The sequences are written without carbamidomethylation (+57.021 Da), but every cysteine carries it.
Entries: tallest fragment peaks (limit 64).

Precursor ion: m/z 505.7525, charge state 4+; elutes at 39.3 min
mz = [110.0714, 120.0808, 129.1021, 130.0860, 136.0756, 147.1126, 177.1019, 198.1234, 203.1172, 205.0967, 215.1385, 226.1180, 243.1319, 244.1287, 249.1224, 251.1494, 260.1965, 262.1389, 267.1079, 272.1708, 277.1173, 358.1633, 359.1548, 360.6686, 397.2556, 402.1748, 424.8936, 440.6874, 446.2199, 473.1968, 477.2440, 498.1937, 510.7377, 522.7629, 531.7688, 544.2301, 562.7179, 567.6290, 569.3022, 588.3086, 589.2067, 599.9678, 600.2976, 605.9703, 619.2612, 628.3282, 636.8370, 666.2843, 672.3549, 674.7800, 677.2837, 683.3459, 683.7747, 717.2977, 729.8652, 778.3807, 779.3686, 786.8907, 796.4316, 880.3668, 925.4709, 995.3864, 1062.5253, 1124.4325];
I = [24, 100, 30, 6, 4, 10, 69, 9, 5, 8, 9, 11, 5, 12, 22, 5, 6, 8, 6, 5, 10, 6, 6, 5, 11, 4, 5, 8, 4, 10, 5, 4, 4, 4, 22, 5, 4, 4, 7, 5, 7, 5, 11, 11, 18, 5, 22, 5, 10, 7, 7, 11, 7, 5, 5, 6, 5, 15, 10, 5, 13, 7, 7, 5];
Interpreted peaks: y1 +K at 147.1126 | y2 +L at 260.1965 | y3 +H at 397.2556 | y5 +GD at 569.3022 | y6 +N at 683.3459 | y7 +I at 796.4316 | y8 +E at 925.4709 | y9 +H at 1062.5253 | y9^2 at 531.7688 | y10^2 +L at 588.3086 | y11^2 +P at 636.8370 | y11^3 at 424.8936 | y12^2 +A at 672.3549 | y13^2 +D at 729.8652 | y14^2 +N at 786.8907 | y15^3 +K at 567.6290 | y16^3 +N[Deamidated] at 605.9703 | b2 +GF at 205.0967 | b6 at 677.2837 | y1-H2O at 129.1021 | y1-NH3 at 130.0860 | y9-H2O^2 at 522.7629 | y11-NH3^2 at 628.3282 | y14-NH3^2 at 778.3807 | a2 at 177.1019 | int EI-CO at 215.1385 | int EI at 243.1319 | int N[Deamidated]K at 244.1287 | int LH at 251.1494 | int HE at 267.1079 | int N[Deamidated]KND at 473.1968 | int PLHE at 477.2440 | H immonium at 110.0714 | F immonium at 120.0808
Assignment: GFN[Deamidated]KNDAPLHEINGDHLK (0.95)
Backbone bonds with an ion: 15 of 17 | From protein: Glypican-4 (GPC4, O75487) | Protein positions: 41-58

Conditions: This one is from Homo sapiens. Proteolysis: trypsin. Fragmentation method: HCD.